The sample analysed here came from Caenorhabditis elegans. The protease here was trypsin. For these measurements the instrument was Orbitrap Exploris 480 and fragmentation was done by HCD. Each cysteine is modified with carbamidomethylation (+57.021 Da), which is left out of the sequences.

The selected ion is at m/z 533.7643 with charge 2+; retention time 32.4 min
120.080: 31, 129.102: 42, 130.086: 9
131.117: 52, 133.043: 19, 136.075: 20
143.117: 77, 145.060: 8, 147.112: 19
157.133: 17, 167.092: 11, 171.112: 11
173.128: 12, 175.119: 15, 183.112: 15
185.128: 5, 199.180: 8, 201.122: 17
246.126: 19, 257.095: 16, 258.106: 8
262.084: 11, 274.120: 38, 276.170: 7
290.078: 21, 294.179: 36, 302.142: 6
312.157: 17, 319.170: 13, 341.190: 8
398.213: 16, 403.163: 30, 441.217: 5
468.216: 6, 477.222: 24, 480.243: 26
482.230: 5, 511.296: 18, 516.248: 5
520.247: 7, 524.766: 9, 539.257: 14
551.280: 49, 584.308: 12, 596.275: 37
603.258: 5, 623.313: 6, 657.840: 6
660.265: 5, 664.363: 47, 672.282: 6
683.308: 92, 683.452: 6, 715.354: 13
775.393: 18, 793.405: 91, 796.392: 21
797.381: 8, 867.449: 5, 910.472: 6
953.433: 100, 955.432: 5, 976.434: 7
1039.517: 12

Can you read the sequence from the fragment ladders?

Since the precursor at m/z 533.7643 has charge 2+, its neutral mass is 1065.514 Da.

y series, read from the C-terminus, starting from water plus a proton (19.018):
y1 147.112: +128.094 = K
y2 294.179: +147.067 = F
y ion 480.243: +186.064 = tentatively W, or A + D, or E + G, order unknown
y ion 551.280: +71.037 = A
y ion 664.363: +113.083 = L/I
y ion 793.405: +129.042 = E
y ion 953.433: +160.028 = C(+57.02)
Remaining mass between the last y ion and MH+: 113.09 = L/I

b-ion series, N-terminus onward, starting at 1.007 (a proton):
b2 274.120: +273.113 = tentatively C(+57.02) + L/I, or S + W, order unknown
b3 403.163: +129.043 = E
b4 516.248: +113.085 = L/I

Putting the steps together: LCELA(186.064 Da)FK. This is not a full sequence. L is written for L/I.

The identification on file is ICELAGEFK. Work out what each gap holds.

The gap of 186.064 is GE, calculated 186.064.
Its calculated mass is 1065.516 Da, and the precursor gives 1065.514.

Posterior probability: 99%
Annotated peaks:
120.080 F immonium
129.102 y1-H2O
130.086 y1-NH3
133.043 C(cam) immonium
147.112 y1
157.133 internal-LA-CO
185.128 internal-LA
246.126 a2
258.106 internal-AGE
262.084 internal-CE-CO
274.120 b2
276.170 y2-H2O
290.078 internal-CE
294.179 y2
403.163 b3
468.216 y8-H2O 2+
477.222 y8 2+
480.243 y4
516.248 b4
551.280 y5
664.363 y6
775.393 y7-H2O
793.405 y7
953.433 y8